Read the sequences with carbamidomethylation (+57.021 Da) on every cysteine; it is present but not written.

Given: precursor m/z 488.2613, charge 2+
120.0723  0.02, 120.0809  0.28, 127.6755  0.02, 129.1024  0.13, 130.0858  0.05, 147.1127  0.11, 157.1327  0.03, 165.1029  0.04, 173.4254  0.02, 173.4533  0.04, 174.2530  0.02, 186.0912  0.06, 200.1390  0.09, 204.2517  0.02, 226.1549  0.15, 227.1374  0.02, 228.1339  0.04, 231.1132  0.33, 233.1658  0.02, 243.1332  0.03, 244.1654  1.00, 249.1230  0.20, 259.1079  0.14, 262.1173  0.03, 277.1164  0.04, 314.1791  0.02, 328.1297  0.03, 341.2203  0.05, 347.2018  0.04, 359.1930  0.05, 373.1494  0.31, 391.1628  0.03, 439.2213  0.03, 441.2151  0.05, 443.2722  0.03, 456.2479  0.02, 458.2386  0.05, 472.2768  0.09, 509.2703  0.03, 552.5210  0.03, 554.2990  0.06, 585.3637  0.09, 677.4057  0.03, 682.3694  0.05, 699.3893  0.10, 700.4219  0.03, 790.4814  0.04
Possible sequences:
1) EFNLLDPK	99%
Modified residues: none; Share of listed intensity explained: 69%; Bond coverage: 6 of 7; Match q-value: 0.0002; Organism: Homo sapiens; Precursor neutral mass: 974.508 Da; Order not fixed by the main ion series: E1-F2
Interpreted peaks: F immonium at 120.0809, y1-18 at 129.1024, y1-17 at 130.0858, y1 at 147.1127, internal NL-28 at 200.1390, y2-18 at 226.1549, y2-17 at 227.1374, internal NL at 228.1339, y2 at 244.1654, a2 at 249.1230, b2-18 at 259.1079, internal FN at 262.1173, b2 at 277.1164, internal NLL at 341.2203, y3 at 359.1930, b3-18 at 373.1494, b3 at 391.1628, internal NLLD at 456.2479, y4 at 472.2768, y5 at 585.3637

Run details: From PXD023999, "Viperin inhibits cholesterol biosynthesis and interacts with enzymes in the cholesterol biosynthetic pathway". Source organism: Homo sapiens. The sample: strain: HEK293T; material: cells; genotype: 3x-FLAG empty vector; treatment: anti-FLAG pull-down; extract: anti-FLAG immunoprecipitation. Protease for the digest: trypsin. The instrument in this experiment was Orbitrap Fusion; ions were fragmented by HCD.